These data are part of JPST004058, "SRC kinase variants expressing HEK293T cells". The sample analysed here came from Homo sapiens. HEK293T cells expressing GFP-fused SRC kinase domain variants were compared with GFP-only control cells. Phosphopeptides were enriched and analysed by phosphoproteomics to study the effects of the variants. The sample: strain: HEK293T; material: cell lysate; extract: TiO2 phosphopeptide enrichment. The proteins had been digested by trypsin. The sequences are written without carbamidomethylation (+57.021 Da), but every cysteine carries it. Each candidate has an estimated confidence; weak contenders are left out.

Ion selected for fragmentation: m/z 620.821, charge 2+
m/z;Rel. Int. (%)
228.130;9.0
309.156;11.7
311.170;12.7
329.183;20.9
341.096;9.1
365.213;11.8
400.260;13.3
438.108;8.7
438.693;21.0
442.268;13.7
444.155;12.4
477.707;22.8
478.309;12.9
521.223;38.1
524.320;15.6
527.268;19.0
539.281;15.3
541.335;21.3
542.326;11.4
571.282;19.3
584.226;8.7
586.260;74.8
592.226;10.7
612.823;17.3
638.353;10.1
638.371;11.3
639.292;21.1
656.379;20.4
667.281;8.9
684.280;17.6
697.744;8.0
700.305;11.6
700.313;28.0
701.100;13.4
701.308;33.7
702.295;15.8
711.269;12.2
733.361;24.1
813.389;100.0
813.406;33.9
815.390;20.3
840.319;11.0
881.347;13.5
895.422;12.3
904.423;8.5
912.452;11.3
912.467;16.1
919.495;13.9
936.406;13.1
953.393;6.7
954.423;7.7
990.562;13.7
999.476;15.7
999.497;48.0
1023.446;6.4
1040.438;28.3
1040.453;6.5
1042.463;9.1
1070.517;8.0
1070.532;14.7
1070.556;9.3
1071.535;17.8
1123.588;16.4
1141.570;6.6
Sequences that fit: {"VAASVLNPY[Phospho]VK": "99%"}
Modified residues: phosphorylation on Y9 | Bonds covered: 7 of 10 | Species: Homo sapiens | Neutral mass: 1239.627 Da
Identified fragments: 586.260 [y4], 700.305 [y5], 813.389 [y6], 912.452 [y7], 999.497 [y8], 1070.532 [y9], 1141.570 [y10], 571.282 [y10^2], 329.183 [b4], 541.335 [b6], 895.422 [y7-NH3], 311.170 [b4-H2O], 638.353 [b7-NH3], 1071.535 [y9+i]